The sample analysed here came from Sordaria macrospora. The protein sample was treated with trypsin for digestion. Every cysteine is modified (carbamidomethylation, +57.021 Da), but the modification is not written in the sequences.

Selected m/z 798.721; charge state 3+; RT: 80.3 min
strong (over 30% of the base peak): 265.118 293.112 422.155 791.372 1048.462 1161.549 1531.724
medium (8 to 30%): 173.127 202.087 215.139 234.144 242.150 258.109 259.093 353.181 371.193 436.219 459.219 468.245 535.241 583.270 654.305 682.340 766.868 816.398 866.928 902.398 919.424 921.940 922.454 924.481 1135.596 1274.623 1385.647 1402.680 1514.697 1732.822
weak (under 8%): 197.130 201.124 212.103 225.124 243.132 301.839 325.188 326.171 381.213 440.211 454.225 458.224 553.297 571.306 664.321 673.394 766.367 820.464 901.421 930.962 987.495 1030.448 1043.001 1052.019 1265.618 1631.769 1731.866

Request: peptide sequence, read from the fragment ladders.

Precursor at m/z 798.721 and 3+, hence neutral mass 2393.141 Da.

y series, C-terminal end first, starting from the mass of water plus a proton (19.018):
y2 234.144: +215.126 = perhaps K + S (order unknown)
y3 381.213: +147.069 = F
y4 468.245: +87.032 = S
y5 583.270: +115.025 = D
y6 654.305: +71.035 = A
y7 791.372: +137.067 = H
y8 919.424: +128.052 = Q
y9 1048.462: +129.038 = E
y10 1161.549: +113.087 = L/I
y11 1274.623: +113.074 = L/I
y12 1402.680: +128.057 = Q
y13 1531.724: +129.044 = E
Gap between the last y ion and the whole peptide (MH+): 862.42 = residues not identified by this step

The b-ion series, read from the N-terminus, with a start of 1.007 (one proton):
b2 293.112: +292.105 = perhaps E + Y (order unknown)
b3 422.155: +129.043 = E
b4 535.241: +113.086 = L/I

From b 535.241, y 1531.724 and the neutral mass: 328.19 = residues not identified by this step

These singly charged ions give only part of the sequence: {292.105}EL{328.19}EQLLEQHADSF{215.126}. Any L could be I.

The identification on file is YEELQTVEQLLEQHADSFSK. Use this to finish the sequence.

The gap of 292.105 is YE, calculated 292.106.
The gap of 328.19 is QTV, calculated 328.175.
The gap of 215.126 is SK, calculated 215.127.
Peptide mass: 2393.139 Da (calculated).

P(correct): 99%
Assigned peaks: internal TV-CO 173.127 | internal TV 201.124 | internal EL-CO 215.139 | internal EL-H2O 225.124 | y2 234.144 | internal LQ 242.150 | internal EL 243.132 | internal EQ 258.109 | internal EE 259.093 | a2 265.118 | b2 293.112 | internal ELQ-H2O 353.181 | internal ELQ 371.193 | y3 381.213 | b3 422.155 | internal QTVE 458.224 | y4 468.245 | b4 535.241 | y5 583.270 | y6 654.305 | y13 2+ 766.367 | y7 791.372 | y8-H2O 901.421 | y8-NH3 902.398 | y8 919.424 | y16-NH3 2+ 921.940 | y9-H2O 1030.448 | y18-NH3 2+ 1043.001 | y9 1048.462 | y10 1161.549 | y11 1274.623 | y12-NH3 1385.647 | y12 1402.680 | y13-NH3 1514.697 | y13 1531.724 | y15 1731.866